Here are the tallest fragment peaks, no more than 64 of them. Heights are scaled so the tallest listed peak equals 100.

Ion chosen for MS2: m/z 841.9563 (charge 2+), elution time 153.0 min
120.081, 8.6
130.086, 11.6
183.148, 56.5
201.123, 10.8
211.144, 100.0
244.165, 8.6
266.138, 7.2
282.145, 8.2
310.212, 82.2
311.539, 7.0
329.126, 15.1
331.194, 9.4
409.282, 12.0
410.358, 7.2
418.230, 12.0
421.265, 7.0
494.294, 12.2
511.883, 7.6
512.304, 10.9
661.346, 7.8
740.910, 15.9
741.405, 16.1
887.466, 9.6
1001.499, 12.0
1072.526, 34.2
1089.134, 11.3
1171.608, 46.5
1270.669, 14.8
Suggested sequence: TTPLVVANNINQSSPK
Estimated confidence: 99%
Calculated monoisotopic mass: 1681.8999 Da; Backbone bonds with an ion: 9 of 15; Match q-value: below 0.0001; Source protein: Arf-GAP domain-containing protein (TRIADDRAFT_55214, B3RUA5); Order not shown by the fragments: P3-L4, N9-Q12, P15-K16
Fragment matches:
- y1-17, 130.086
- y2, 244.165
- b3-18, 282.145
- PLV internal, 310.212
- y3, 331.194
- PLVV internal, 409.282
- y4, 418.230
- b5-18, 494.294
- b5, 512.304
- y14^2, 740.910
- y14^2 M+1, 741.405
- y8, 887.466
- y9, 1001.499
- y10, 1072.526
- y11, 1171.608
- y12, 1270.669

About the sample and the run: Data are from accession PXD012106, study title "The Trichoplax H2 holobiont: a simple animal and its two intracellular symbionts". The biological source of the sample is Trichoplax sp. H2. Peptides were produced with trypsin as the protease. These are HCD spectra acquired on Q Exactive.